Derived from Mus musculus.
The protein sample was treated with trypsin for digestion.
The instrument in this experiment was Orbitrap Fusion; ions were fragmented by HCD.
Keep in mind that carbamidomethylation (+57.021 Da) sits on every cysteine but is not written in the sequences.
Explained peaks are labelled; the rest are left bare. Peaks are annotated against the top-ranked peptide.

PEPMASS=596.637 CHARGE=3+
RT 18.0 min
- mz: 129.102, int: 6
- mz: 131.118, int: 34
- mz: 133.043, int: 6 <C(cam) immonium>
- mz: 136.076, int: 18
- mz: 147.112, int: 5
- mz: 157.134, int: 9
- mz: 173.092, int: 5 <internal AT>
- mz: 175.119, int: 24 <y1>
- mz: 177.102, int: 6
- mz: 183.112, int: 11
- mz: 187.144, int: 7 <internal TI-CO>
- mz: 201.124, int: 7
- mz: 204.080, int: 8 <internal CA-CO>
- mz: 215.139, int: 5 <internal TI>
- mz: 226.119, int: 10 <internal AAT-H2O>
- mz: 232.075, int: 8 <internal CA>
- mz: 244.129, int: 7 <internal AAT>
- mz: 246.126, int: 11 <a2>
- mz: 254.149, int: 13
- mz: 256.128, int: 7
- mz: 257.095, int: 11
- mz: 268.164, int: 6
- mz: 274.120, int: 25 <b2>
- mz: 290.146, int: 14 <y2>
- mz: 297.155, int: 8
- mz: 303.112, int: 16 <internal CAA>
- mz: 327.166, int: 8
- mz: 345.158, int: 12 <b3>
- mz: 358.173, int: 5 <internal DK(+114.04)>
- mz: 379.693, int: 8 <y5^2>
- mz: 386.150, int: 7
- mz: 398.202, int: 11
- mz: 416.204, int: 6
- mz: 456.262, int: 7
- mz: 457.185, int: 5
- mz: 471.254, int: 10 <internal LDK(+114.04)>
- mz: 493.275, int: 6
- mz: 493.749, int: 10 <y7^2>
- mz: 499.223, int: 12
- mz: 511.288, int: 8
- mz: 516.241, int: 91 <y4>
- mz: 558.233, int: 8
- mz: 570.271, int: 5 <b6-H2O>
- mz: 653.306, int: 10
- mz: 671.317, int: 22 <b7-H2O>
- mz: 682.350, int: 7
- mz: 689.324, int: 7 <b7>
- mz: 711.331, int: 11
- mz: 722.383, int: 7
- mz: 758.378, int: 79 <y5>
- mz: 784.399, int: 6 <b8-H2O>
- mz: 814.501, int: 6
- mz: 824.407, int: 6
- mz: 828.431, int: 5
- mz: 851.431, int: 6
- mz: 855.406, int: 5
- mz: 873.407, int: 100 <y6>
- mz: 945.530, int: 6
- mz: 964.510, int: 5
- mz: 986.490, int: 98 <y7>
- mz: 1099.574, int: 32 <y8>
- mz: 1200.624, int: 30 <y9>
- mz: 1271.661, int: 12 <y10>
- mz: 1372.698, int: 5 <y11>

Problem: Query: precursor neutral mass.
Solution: Evaluating 3 × (m/z − 1.00728) gives 1786.889 Da.

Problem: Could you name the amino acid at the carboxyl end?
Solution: Arginine, written R.

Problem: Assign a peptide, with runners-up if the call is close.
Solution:
1. LCAATATILDK(+114.04)PEDR, 99%

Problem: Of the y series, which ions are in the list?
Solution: y1, y2, y4, y5, y6, y7, y8, y9, y10 and y11.

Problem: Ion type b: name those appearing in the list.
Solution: b2, b3 and b7.

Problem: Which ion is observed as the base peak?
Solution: What appears at m/z 873.407 is y6, namely the last 6 residues (DKPEDR), charge 1+.